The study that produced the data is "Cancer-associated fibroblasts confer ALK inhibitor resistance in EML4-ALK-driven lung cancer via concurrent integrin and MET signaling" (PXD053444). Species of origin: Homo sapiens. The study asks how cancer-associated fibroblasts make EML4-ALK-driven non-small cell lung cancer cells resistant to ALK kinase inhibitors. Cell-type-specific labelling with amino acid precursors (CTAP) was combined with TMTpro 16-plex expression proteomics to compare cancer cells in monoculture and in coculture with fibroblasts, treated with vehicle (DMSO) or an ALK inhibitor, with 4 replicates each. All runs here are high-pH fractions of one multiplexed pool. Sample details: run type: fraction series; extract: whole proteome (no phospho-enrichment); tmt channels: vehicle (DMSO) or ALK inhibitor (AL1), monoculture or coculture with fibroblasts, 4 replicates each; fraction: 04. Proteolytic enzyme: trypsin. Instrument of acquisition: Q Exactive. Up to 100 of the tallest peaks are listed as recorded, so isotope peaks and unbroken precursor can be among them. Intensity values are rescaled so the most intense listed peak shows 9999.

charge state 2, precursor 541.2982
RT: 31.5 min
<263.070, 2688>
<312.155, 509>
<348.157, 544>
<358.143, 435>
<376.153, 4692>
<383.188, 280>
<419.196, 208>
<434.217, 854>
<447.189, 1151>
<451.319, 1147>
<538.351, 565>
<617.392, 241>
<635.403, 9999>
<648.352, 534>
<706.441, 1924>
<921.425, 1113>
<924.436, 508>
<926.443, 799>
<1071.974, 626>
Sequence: M[+15.9949]DLAPSK[+304.2071] (0.99)
Chemical formula: C40[13C]7H81N9[15N]2O15S
Bonds covered: 5 of 6
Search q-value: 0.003
Protein's organism: Homo sapiens
Measured neutral mass: 1080.582 Da
Ions assigned:
m/z 451.319: y1
m/z 538.351: y2
m/z 635.403: y3
m/z 706.441: y4
m/z 263.070: b2
m/z 376.153: b3
m/z 447.189: b4
m/z 617.392: y3-18
m/z 312.155: b3-64
m/z 358.143: b3-18
m/z 348.157: a3
m/z 419.196: a4